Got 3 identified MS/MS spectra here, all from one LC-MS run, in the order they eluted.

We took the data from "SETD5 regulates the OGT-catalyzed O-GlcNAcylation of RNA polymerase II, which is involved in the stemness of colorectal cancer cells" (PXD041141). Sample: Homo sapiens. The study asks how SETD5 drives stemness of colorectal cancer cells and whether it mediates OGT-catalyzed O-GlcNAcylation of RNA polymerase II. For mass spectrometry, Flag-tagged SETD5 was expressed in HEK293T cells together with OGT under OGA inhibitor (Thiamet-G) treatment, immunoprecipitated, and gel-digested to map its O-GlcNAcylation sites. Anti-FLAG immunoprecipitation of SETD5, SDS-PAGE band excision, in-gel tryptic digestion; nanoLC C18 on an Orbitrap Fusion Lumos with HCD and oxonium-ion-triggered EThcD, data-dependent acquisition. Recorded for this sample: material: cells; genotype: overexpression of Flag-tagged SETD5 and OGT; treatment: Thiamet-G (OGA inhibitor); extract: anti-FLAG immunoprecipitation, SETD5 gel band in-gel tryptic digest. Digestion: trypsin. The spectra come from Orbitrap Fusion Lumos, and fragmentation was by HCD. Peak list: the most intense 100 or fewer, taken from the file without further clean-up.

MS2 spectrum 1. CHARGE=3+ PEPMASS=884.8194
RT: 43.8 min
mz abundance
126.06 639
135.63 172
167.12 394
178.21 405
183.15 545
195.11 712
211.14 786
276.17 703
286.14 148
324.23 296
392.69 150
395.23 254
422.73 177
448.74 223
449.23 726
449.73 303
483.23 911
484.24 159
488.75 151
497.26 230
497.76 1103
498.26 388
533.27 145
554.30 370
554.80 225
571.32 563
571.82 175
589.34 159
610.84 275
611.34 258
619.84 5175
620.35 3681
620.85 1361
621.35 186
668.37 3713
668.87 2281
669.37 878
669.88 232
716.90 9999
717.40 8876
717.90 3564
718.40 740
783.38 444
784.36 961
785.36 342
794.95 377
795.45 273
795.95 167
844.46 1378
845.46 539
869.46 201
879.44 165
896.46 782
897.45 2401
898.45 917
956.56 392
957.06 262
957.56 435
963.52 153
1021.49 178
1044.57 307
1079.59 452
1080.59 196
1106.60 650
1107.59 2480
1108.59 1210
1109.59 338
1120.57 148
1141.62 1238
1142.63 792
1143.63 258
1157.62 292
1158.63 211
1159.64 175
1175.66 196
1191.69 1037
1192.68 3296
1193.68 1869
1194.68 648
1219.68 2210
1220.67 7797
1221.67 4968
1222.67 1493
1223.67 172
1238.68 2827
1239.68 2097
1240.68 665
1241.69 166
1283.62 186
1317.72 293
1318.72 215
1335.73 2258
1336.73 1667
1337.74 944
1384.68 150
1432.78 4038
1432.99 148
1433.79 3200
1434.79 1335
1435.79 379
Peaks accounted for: int(PP-CO) = 167.12 | int(LP-CO) = 183.15 | int(PP) = 195.11 | int(LP) = 211.14 | y2 = 276.17 | int(LPL) = 324.23 | b7++ = 392.69 | int(PPSL) = 395.23 | y8++ = 422.73 | b8++ = 449.23 | b8++ iso1 = 449.73 | b4 = 483.23 | b4 iso1 = 484.24 | b9-H2O++ = 488.75 | b9++ = 497.76 | b9++ iso1 = 498.26 | y5 = 533.27 | b10++ = 554.30 | b10++ iso1 = 554.80 | y11++ = 571.32 | y11++ iso1 = 571.82 | int(PPPPSL) = 589.34 | b11++ = 610.84 | b11++ iso1 = 611.34 | y12++ = 619.84 | y12++ iso1 = 620.35 | y12++ iso2 = 620.85 | y12++ iso3 = 621.35 | y13++ = 668.37 | y13++ iso1 = 668.87 | y13++ iso2 = 669.37 | y13++ iso3 = 669.88 | y14++ = 716.90 | y14++ iso1 = 717.40 | y14++ iso2 = 717.90 | y14++ iso3 = 718.40 | b7 = 784.36 | b7 iso1 = 785.36 | y8 = 844.46 | y8 iso1 = 845.46 | b8-H2O = 879.44 | b8 = 897.45 | b8 iso1 = 898.45 | y10 = 1044.57 | a10 = 1079.59 | a10 iso1 = 1080.59 | b10 = 1107.59 | b10 iso1 = 1108.59 | b10 iso2 = 1109.59 | y11 = 1141.62 | y11 iso1 = 1142.63 | y11 iso2 = 1143.63 | a11 = 1192.68 | a11 iso1 = 1193.68 | a11 iso2 = 1194.68 | b11 = 1220.67 | b11 iso1 = 1221.67 | b11 iso2 = 1222.67 | b11 iso3 = 1223.67 | y12 = 1238.68 | y12 iso1 = 1239.68 | y12 iso2 = 1240.68 | y12 iso3 = 1241.69 | b12 = 1317.72 | b12 iso1 = 1318.72 | y13 = 1335.73 | y13 iso1 = 1336.73 | y13 iso2 = 1337.74 | y14 = 1432.78 | y14 iso1 = 1433.79 | y14 iso2 = 1434.79 | y14 iso3 = 1435.79
Proposed peptides:
* RNPN(deam)ATELPLLPPPPSLPTIGAETR	0.85
* RN(deam)PNATELPLLPPPPSLPTIGAETR	0.10
The peaks do not settle the modification site.

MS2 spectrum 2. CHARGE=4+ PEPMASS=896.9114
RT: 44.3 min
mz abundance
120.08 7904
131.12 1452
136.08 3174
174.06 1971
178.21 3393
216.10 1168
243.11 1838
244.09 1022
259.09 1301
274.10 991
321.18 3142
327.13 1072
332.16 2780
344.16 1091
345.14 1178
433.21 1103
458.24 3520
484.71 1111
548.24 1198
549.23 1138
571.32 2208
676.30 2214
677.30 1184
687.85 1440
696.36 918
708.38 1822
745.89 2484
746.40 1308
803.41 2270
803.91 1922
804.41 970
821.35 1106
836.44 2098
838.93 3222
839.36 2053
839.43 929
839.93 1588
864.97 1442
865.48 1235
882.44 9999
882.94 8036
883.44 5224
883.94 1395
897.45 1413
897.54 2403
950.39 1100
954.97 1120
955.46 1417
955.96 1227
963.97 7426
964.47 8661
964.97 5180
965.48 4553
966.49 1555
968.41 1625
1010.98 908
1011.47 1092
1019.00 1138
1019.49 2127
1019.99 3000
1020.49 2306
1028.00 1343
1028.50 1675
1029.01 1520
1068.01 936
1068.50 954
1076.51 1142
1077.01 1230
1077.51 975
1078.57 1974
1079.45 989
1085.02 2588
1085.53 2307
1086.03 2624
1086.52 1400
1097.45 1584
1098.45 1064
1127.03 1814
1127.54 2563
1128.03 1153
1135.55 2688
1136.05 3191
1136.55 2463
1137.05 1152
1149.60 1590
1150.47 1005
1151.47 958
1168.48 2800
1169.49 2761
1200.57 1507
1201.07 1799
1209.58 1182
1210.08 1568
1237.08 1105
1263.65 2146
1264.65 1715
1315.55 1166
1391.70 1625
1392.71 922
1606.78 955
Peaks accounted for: Imm-F = 120.08 | Imm-Y = 136.08 | int(TN) = 216.10 | int(NQ) = 243.11 | int(DQ) = 244.09 | int(EE) = 259.09 | int(SAD) = 274.10 | y3 = 321.18 | int(TDQ-H2O) = 327.13 | b2 = 332.16 | int(TNQ) = 344.16 | int(TDQ) = 345.14 | b3 = 433.21 | y4 = 458.24 | b4 = 548.24 | y5 = 571.32 | b5 = 676.30 | b5 iso1 = 677.30 | y12-NH3++ = 687.85 | y12++ = 696.36 | y6 = 708.38 | y13++ = 745.89 | y13++ iso1 = 746.40 | y14++ = 803.41 | y14++ iso1 = 803.91 | y14++ iso2 = 804.41 | b6-H2O = 821.35 | y7 = 836.44 | y15++ = 838.93 | b6 = 839.36 | y15++ iso1 = 839.43 | y16++ = 882.44 | y16++ iso1 = 882.94 | y16++ iso2 = 883.44 | y16++ iso3 = 883.94 | b7-H2O = 950.39 | y17-H2O++ = 954.97 | y17-H2O++ iso1 = 955.46 | y17-H2O++ iso2 = 955.96 | y17++ = 963.97 | y17++ iso1 = 964.47 | y17++ iso2 = 964.97 | y17++ iso3 = 965.48 | b7 = 968.41 | y18-H2O++ = 1019.00 | y18-NH3++ = 1019.49 | y18-NH3++ iso1 = 1019.99 | y18-NH3++ iso2 = 1020.49 | y18++ = 1028.00 | y18++ iso1 = 1028.50 | y18++ iso2 = 1029.01 | y19-NH3++ = 1076.51 | y19-NH3++ iso1 = 1077.01 | y19-NH3++ iso2 = 1077.51 | y9 = 1078.57 | b8-H2O = 1079.45 | y19++ = 1085.02 | y19++ iso1 = 1085.53 | y19++ iso2 = 1086.03 | y19++ iso3 = 1086.52 | b8 = 1097.45 | b8 iso1 = 1098.45 | y20-NH3++ = 1127.03 | y20-NH3++ iso1 = 1127.54 | y20-NH3++ iso2 = 1128.03 | y20++ = 1135.55 | y20++ iso1 = 1136.05 | y20++ iso2 = 1136.55 | y20++ iso3 = 1137.05 | y10 = 1149.60 | b9-H2O = 1150.47 | b9-H2O iso1 = 1151.47 | b9 = 1168.48 | b9 iso1 = 1169.49 | y21-NH3++ = 1200.57 | y21-NH3++ iso1 = 1201.07 | y11 = 1263.65 | y11 iso1 = 1264.65 | b10 = 1315.55 | y12 = 1391.70 | y12 iso1 = 1392.71
Proposed peptides:
* LW(diox)TDQYEEAFTNQYSADVQNALEQHLHSSK	0.90

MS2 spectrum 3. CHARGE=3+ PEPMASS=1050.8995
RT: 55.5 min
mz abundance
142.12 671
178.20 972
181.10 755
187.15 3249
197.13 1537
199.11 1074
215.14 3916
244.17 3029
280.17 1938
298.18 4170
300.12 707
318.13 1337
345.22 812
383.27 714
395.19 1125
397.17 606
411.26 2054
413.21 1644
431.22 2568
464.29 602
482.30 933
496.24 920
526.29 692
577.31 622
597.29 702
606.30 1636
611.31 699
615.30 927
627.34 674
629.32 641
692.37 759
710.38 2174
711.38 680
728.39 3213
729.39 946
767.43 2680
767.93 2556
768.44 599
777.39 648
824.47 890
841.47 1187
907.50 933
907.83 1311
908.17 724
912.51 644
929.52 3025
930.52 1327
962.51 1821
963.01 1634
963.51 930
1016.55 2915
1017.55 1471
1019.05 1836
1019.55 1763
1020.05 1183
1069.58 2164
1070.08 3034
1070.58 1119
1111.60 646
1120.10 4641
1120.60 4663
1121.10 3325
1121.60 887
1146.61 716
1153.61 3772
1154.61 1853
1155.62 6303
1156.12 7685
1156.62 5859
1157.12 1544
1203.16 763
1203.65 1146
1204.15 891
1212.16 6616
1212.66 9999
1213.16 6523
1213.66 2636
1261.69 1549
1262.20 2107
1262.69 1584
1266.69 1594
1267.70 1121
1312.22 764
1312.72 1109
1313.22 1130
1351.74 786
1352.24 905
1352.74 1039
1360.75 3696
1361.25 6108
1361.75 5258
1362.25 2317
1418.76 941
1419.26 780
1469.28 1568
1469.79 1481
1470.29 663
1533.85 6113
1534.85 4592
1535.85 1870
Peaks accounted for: int(PT-H2O) = 181.10 | a2 = 187.15 | b2-H2O = 197.13 | int(PT) = 199.11 | b2 = 215.14 | y2 = 244.17 | b3-H2O = 298.18 | int(TTD-H2O) = 300.12 | int(TTD) = 318.13 | y3 = 345.22 | int(PTVL) = 411.26 | b4-H2O = 413.21 | b4 = 431.22 | int(PTVLA) = 482.30 | y10++ = 577.31 | y5 = 606.30 | b6-H2O = 611.31 | b6 = 629.32 | b7-H2O = 710.38 | b7-H2O iso1 = 711.38 | b7 = 728.39 | b7 iso1 = 729.39 | y14++ = 767.43 | y14++ iso1 = 767.93 | y14++ iso2 = 768.44 | b8 = 841.47 | b9 = 912.51 | y8 = 929.52 | y8 iso1 = 930.52 | y17++ = 962.51 | y17++ iso1 = 963.01 | y17++ iso2 = 963.51 | y9 = 1016.55 | y9 iso1 = 1017.55 | y18++ = 1019.05 | y18++ iso1 = 1019.55 | y18++ iso2 = 1020.05 | y19++ = 1069.58 | y19++ iso1 = 1070.08 | y19++ iso2 = 1070.58 | b21++ = 1111.60 | y20++ = 1120.10 | y20++ iso1 = 1120.60 | y20++ iso2 = 1121.10 | y20++ iso3 = 1121.60 | y21-H2O++ = 1146.61 | y10 = 1153.61 | y10 iso1 = 1154.61 | y21++ = 1155.62 | y21++ iso1 = 1156.12 | y21++ iso2 = 1156.62 | y21++ iso3 = 1157.12 | y22-H2O++ = 1203.16 | y22-H2O++ iso1 = 1203.65 | y22-H2O++ iso2 = 1204.15 | y22++ = 1212.16 | y22++ iso1 = 1212.66 | y22++ iso2 = 1213.16 | y22++ iso3 = 1213.66 | y23++ = 1261.69 | y23++ iso1 = 1262.20 | y23++ iso2 = 1262.69 | y11 = 1266.69 | y11 iso1 = 1267.70 | y24++ = 1312.22 | y24++ iso1 = 1312.72 | y24++ iso2 = 1313.22 | y25-H2O++ = 1351.74 | y25-H2O++ iso1 = 1352.24 | y25-H2O++ iso2 = 1352.74 | y25++ = 1360.75 | y25++ iso1 = 1361.25 | y25++ iso2 = 1361.75 | y25++ iso3 = 1362.25 | y14 = 1533.85 | y14 iso1 = 1534.85 | y14 iso2 = 1535.85
Proposed peptides:
* ITTDPTVLATTLNM(diox)LPGLIHSPLIC(cam)TTPK	0.90